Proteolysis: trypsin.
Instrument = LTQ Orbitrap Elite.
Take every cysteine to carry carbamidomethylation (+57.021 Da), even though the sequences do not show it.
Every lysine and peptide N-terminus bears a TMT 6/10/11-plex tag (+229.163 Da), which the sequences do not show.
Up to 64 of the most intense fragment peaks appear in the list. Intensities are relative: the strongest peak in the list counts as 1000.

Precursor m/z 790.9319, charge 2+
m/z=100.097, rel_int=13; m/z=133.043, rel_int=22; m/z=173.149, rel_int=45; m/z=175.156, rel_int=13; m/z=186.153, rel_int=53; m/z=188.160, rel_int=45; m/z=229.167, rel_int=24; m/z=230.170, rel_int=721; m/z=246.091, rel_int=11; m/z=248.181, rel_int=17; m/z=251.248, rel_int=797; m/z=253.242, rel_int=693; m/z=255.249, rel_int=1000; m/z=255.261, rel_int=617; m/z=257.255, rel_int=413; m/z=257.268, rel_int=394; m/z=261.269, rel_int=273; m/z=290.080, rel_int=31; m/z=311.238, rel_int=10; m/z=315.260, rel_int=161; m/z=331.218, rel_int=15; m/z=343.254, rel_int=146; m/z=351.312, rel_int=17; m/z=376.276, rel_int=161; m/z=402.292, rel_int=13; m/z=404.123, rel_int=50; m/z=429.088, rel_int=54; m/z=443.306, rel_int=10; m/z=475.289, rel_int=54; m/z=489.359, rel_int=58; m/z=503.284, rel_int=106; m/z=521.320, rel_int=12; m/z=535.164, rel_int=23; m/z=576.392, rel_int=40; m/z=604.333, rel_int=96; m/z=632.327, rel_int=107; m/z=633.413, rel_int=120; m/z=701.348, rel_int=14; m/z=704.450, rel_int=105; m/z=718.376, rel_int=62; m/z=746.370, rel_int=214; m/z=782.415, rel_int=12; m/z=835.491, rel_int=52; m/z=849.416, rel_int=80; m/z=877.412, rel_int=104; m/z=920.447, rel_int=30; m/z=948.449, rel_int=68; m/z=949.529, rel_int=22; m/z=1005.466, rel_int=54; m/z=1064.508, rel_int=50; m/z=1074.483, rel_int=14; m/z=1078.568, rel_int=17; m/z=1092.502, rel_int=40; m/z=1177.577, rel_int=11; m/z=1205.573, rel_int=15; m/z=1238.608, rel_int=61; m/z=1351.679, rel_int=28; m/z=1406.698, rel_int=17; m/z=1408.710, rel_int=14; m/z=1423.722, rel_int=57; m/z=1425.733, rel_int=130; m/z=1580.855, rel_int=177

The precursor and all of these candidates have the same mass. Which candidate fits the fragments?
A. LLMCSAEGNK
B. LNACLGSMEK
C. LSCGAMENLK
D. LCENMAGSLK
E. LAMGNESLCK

(D)

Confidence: 99%
Peak assignments: 230.170 [intact tag], 746.370 [b(4)], 1580.855 [prec], 376.276 [y(1)], 315.260 [a(1)], 343.254 [b(1)], 633.413 [y(4)], 632.327 [b(3)], 503.284 [b(2)], 704.450 [y(5)], 877.412 [b(5)], 604.333 [a(3)], 849.416 [a(5)], 948.449 [b(6)], 718.376 [a(4)], 1238.608 [y(9)], 489.359 [y(2)], 475.289 [a(2)], 1005.466 [b(7)], 835.491 [y(6)], 404.123 [internal-CEN], 1064.508 [a(8)], 576.392 [y(3)], 1092.502 [b(8)], 920.447 [a(6)], 535.164 [internal-CENM], 949.529 [y(7)], 133.043 [imm(C(cam))], 1078.568 [y(8)], 1074.483 [b(8)-H2O], 782.415 [prec-NH3++]